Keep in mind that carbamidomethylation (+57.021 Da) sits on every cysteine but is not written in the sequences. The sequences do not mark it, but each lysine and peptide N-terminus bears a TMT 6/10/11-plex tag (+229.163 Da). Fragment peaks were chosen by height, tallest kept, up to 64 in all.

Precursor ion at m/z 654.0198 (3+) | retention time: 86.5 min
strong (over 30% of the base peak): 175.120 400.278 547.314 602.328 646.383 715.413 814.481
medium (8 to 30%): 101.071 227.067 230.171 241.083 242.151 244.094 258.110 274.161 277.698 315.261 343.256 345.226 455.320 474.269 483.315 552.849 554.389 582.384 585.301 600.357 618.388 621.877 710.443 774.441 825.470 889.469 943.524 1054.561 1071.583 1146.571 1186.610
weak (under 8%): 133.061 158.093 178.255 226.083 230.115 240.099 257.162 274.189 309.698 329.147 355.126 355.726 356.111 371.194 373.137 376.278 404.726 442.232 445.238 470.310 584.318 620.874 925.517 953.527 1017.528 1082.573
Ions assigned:
175.12,y1
274.19,y2
345.23,y3
474.27,y4
602.33,y5
715.41,y6
814.48,y7
943.52,y8
1071.58,y9
1186.61,y10
343.26,b1
400.28,b2
547.31,b3
646.38,b4
774.44,b5
889.47,b6
1017.53,b7
1146.57,b8
158.09,y1-17
257.16,y2-17
584.32,y5-18
585.30,y5-17
925.52,y8-18
1054.56,y9-17
483.32,b3-64
582.38,b4-64
710.44,b5-64
825.47,b6-64
953.53,b7-64
1082.57,b8-64
315.26,a1
618.39,a4
230.12,internal QE-28
240.10,internal QE-18
242.15,internal LQ
244.09,internal QD
258.11,internal QE
329.15,internal QEA
355.13,internal DQE-18
371.19,internal LQE
373.14,internal DQE
442.23,internal LQEA
101.07,Q immonium
230.17,intact tag
Rank 1: IGM[Oxidation]VQDQEVLQEAVR (confident)
Modified residues: oxidation on M3; Calculated monoisotopic mass: 1959.0298 Da; Error: +4.0 ppm; Explained intensity: 81%; Backbone bonds with an ion: 14 of 14; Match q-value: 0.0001; From protein: Aminotransferase class I and II (Dhaf_3098, B8G060); Position in protein: 364-378; Taxon: Desulfitobacterium hafniense; Neutral mass: 1959.038 Da; Residues the ladder does not order: none

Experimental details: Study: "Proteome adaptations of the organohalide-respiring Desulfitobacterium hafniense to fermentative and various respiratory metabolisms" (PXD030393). Source organism: Desulfitobacterium hafniense DCB-2. Cell pellets sonicated, SDS-solubilised, FASP digestion with Lys-C/trypsin, TMT10plex labelling, pooled, OFF-Gel fractionation into 12 fractions; nano RP C18 LC on Orbitrap Fusion Lumos, top-speed DDA with HCD. Sample conditions: strain: DCB-2; material: cells; extract: OFF-Gel peptide fraction; fraction: 01. Digestion protease: trypsin. MS instrument: Orbitrap Fusion Lumos | fragmentation: HCD.